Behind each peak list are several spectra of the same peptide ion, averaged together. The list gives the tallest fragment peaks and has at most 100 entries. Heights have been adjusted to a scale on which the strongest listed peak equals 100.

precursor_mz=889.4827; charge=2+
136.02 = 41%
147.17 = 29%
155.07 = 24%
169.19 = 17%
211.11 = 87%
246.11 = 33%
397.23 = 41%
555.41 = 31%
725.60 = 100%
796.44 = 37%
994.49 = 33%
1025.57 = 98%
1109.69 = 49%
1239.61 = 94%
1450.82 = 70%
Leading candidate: AAGEPLTIEEIVVDPPK
Reliability: fairly high, 90%
Mods: none
Formula: C80H132N18O27
Order not shown by the fragments: A1-E4, P5-L6, T7-I8, E9-V12, V13-P16
Peaks accounted for:
147.17	y1
555.41	y5
725.60	y13^2
1025.57	y9
1239.61	y11

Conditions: Species of origin: Zea mays. Acquired with HCD fragmentation. Fragment tolerance: 0.5 m/z.